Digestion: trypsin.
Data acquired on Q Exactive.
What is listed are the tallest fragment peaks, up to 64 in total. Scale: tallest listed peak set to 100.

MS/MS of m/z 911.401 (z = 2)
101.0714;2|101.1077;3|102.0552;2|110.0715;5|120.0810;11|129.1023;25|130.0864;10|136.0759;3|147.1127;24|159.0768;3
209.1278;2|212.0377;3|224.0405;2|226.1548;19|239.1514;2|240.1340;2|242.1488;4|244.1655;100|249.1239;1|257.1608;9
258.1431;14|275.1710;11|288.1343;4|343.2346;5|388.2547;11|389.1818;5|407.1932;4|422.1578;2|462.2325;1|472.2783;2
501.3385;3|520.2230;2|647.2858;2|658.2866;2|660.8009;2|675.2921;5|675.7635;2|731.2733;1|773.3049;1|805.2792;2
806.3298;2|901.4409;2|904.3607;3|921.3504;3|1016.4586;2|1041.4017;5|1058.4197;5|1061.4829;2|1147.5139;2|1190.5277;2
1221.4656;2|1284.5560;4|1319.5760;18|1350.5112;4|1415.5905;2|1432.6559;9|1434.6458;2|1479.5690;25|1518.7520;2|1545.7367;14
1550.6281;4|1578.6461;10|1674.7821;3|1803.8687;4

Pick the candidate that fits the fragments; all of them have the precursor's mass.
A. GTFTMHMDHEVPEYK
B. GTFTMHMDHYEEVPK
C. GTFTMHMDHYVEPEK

B - GTFTMHMDHYEEVPK.

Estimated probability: 99%
Peaks accounted for: imm. K 101.1077, imm. E 102.0552, imm. H 110.0715, imm. F 120.0810, y1-H2O 129.1023, y1-NH3 130.0864, imm. Y 136.0759, y1 147.1127, b2 159.0768, y2-H2O 226.1548, y2 244.1655, int. TF 249.1239, b3-H2O 288.1343, y3 343.2346, b4-H2O 389.1818, b4 407.1932, int. YEE 422.1578, y4 472.2783, b5-H2O 520.2230, b6 675.2921, b11++ 675.7635, b12-H2O++ 731.2733, b7 806.3298, y7 901.4409, b8 921.3504, y8 1016.4586, b9 1058.4197, y9 1147.5139, b10 1221.4656, y10 1284.5560, b11 1350.5112, y11 1415.5905, b12 1479.5690, b13 1578.6461